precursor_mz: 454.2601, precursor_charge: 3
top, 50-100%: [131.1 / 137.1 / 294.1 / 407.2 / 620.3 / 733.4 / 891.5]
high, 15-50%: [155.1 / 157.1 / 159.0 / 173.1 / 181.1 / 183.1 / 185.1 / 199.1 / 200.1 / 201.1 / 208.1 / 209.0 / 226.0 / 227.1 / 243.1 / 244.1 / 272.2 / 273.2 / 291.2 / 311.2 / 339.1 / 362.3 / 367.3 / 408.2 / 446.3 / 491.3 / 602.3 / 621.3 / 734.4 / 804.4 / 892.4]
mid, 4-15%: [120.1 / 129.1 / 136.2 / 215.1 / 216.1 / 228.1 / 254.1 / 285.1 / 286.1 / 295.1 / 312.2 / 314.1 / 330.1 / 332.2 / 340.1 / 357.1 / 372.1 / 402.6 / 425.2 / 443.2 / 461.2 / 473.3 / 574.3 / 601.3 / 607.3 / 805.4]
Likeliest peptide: ENLISALEEAK[Label:13C(6)15N(2)]K[Label:13C(6)15N(2)]
Estimated probability: 0.99
Theoretical neutral mass: 1359.7580 Da
Precursor mass error: +0.3 ppm
Backbone bonds with an ion: 10 of 11
Protein match: Trifunctional purine biosynthetic protein adenosine-3 (GART, P22102)
Protein positions: 394-405
Stretches of unproven order: E1-N2
Peaks accounted for: 155.1 (y1) | 291.2 (y2) | 362.3 (y3) | 491.3 (y4) | 620.3 (y5) | 733.4 (y6) | 367.3 (y6++) | 804.4 (y7) | 891.5 (y8) | 446.3 (y8++) | 244.1 (b2) | 357.1 (b3) | 137.1 (y1-H2O) | 473.3 (y4-H2O) | 602.3 (y5-H2O) | 226.0 (b2-H2O) | 621.3 (y5 isotope) | 734.4 (y6 isotope) | 805.4 (y7 isotope) | 892.4 (y8 isotope)

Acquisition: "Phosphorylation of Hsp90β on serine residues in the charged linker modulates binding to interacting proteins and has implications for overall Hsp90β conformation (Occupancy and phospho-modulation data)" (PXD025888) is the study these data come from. Source species: Homo sapiens. Tandem mass spectra were obtained on Orbitrap Fusion. Fragment m/z values are accurate only to about 0.5.